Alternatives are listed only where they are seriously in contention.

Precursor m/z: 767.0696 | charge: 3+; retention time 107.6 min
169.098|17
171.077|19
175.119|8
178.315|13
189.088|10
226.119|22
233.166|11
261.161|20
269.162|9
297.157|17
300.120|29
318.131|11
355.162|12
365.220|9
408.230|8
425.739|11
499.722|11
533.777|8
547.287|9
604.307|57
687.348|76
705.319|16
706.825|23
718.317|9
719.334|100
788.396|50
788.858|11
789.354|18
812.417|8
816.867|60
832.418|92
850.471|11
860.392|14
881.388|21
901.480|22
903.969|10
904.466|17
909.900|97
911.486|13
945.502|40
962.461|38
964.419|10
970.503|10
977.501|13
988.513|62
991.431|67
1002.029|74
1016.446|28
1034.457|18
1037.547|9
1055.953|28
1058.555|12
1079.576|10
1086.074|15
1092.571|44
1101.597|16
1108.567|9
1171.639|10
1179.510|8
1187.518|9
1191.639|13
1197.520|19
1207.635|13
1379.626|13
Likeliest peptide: GAPAPVSGEKDVVFLLDGSEGVR
Chance of being right: 99%
Alternative assignments: none in contention
Modified residues: none; Molecular formula: C101H163N27O34; Theoretical neutral mass: 2298.1856 Da; Explained intensity: 36%; Species: Homo sapiens; Observed mass: 2298.187 Da; Order not shown by the fragments: G1-A2, P5-V6, S7-V12, S19-V22
Annotated peaks: {"y1 +R": 175.119, "y5": 547.287, "y6 +G": 604.307, "y7 +D": 719.334, "y8 +L": 832.418, "y9 +L": 945.502, "y10 +F": 1092.571, "y11 +V": 1191.639, "y17^2": 903.969, "y19^2 +PV": 1002.029, "y20^2 +A": 1037.547, "y21^2 +P": 1086.074, "b3 +GAP": 226.119, "b4 +A": 297.157, "b12": 1108.567, "b13 +V": 1207.635, "a4": 269.162, "internal PAPV": 365.220, "y17^2 iso1": 904.466}

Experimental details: Sample organism: Homo sapiens. Digestion protease: trypsin. The peptide ions were fragmented by HCD.